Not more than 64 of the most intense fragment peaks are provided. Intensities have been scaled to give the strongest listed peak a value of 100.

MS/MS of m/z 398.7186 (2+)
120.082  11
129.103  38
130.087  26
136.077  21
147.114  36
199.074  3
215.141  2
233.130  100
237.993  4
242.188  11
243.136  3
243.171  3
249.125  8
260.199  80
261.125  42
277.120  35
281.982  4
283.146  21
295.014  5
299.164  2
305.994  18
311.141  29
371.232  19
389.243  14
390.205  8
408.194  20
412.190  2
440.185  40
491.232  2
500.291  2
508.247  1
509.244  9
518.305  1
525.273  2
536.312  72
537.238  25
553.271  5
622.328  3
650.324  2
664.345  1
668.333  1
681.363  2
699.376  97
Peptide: PYFELK (0.99)
Precursor mass error: +7.5 ppm | Precursor neutral mass: 795.423 Da
Peak annotations:
120.082  11 = imm F
129.103  38 = y1-H2O
130.087  26 = y1-NH3
136.077  21 = imm Y
147.114  36 = y1
199.074  3 = none
215.141  2 = int EL-CO
233.130  100 = a2
237.993  4 = none
242.188  11 = y2-H2O
243.136  3 = int EL
243.171  3 = y2-NH3
249.125  8 = int FE-CO
260.199  80 = y2
261.125  42 = b2
277.120  35 = int FE
281.982  4 = none
283.146  21 = int YF-CO
295.014  5 = none
299.164  2 = none
305.994  18 = none
311.141  29 = int YF
371.232  19 = y3-H2O
389.243  14 = y3
390.205  8 = p-NH3²⁺
408.194  20 = b3
412.190  2 = none
440.185  40 = int YFE
491.232  2 = none
500.291  2 = none
508.247  1 = none
509.244  9 = a4
518.305  1 = y4-H2O
525.273  2 = none
536.312  72 = y4
537.238  25 = b4
553.271  5 = int YFEL
622.328  3 = a5
650.324  2 = b5
664.345  1 = none
668.333  1 = none
681.363  2 = y5-H2O
699.376  97 = y5

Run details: Sample species: Homo sapiens. The peptides come from proteins digested with trypsin. Fragment ions were generated by HCD.